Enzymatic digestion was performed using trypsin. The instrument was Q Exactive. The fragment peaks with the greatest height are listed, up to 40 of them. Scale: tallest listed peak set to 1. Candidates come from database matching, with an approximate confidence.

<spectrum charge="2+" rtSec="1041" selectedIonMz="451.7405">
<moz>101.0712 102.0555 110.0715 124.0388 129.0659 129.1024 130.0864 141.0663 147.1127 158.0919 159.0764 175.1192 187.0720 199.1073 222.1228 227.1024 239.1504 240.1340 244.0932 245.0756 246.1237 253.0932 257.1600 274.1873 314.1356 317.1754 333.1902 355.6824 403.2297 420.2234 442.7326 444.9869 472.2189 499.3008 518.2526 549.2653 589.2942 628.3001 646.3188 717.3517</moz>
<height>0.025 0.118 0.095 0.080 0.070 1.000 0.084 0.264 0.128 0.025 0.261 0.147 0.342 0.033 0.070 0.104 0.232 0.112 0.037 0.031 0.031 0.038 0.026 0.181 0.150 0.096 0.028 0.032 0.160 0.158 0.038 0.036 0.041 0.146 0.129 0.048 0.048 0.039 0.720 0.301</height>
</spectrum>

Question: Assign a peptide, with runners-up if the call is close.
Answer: QKPESWK (99%)

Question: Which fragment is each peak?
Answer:
y1-H2O: 129.1024
y5: 646.3188
b2-H2O: 239.1504
y3: 420.2234
int(PES): 314.1356
y1: 147.1127
imm. E: 102.0555
b2-NH3: 240.1340
y1-NH3: 130.0864
y4: 549.2653
precursor-H2O(2+): 442.7326
y2: 333.1902
b2: 257.1600
a1: 101.0712
Looks chimeric with: GEAGADEVR, 2+, precursor 452.21. Ions: y1 175.1192, b2 187.0720, y2 274.1873, y3 403.2297, y4 518.2526, y5 589.2942, y7 717.3517